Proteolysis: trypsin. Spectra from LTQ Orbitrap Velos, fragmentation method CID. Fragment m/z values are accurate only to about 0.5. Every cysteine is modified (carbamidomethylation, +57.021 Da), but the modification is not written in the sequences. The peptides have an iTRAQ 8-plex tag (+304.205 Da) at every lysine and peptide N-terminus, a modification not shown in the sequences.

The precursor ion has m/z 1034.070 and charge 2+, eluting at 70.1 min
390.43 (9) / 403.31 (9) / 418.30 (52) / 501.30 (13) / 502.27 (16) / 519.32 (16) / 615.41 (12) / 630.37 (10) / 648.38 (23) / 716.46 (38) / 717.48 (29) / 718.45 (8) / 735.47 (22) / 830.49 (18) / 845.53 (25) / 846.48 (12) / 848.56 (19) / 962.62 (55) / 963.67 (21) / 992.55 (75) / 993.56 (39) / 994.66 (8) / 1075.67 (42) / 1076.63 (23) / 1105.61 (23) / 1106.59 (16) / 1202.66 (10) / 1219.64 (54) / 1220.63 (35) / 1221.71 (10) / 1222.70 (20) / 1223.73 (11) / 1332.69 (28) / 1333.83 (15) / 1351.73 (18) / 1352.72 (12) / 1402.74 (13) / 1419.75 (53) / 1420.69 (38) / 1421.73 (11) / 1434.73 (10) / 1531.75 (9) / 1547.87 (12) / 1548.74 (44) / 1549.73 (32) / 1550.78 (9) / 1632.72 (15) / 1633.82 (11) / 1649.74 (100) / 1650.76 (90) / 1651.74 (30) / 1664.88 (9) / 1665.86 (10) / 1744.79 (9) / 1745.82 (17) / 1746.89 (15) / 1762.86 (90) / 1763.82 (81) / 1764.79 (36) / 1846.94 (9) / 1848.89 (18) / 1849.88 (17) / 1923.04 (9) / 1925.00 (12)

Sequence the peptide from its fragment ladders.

The neutral mass is 2066.125 Da for the 2+ precursor at m/z 1034.070.

Reading the y ions from the C-terminus, with water plus a proton (19.018) as the start:
y 403.31: +384.29 = a gap (residues unknown)
y 502.27: +98.96 = V
y 615.41: +113.14 = L/I
y 716.46: +101.05 = T
y 845.53: +129.07 = E
y 992.55: +147.02 = F
y 1105.61: +113.06 = L/I
y 1219.64: +114.03 = N
y 1332.69: +113.05 = L/I
y 1419.75: +87.06 = S
y 1548.74: +128.99 = E
y 1649.74: +101.00 = T
From the final y ion to the whole peptide (MH+): 417.39 = L/I with the terminal +304.21

Series: b; read from: N-terminus; start: a proton (1.007):
b1 418.30: +417.29 = L/I with the terminal +304.21
b2 519.32: +101.02 = T
b3 648.38: +129.06 = E
b4 735.47: +87.09 = S
b5 848.56: +113.09 = L/I
b6 962.62: +114.06 = N
b7 1075.67: +113.05 = L/I
b8 1222.70: +147.03 = F
b9 1351.73: +129.03 = E
b 1664.88: +313.15 = a gap (residues unknown)
Delta mass, final b ion to full peptide (MH+ minus water): 384.24 = a gap (residues unknown)

What the steps support is LTESLNLFETLV[384.29 Da]; they leave the rest open. Leu and Ile weigh the same, so both are written L.

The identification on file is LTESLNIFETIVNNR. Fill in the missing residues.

NNR accounts for the 384.29 gap (calc. 384.187).
The peptide's calculated mass is 2066.131 Da.

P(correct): 99%
Identified fragments: y14 1649.74, y14 13C 1650.76, y8 992.55, b6 962.62, y10 1219.64, y12 1419.75, b1 418.30, y13 1548.74, b7 1075.67, y8 13C 993.56, y6 716.46, y12 13C 1420.69, y10 13C 1220.63, y13 13C 1549.73, y11 1332.69, y7 845.53, b3 648.38, y9 1105.61, b7 13C 1076.63, b4 735.47, b6 13C 963.67, b8 1222.70, b5 848.56, b5-H2O 830.49, b9 1351.73, y9 13C 1106.59, y4 502.27, b2 519.32, y11 13C 1333.83, b2-H2O 501.30, y12-NH3 1402.74, b11-H2O 1547.87, y5 615.41, b9 13C 1352.72, y7 13C 846.48, b8 13C 1223.73, b10-H2O 1434.73, y10-NH3 1202.66, b12 13C 1665.86, b3-H2O 630.37, y3 403.31, a1 390.43, y13-NH3 1531.75, b12 1664.88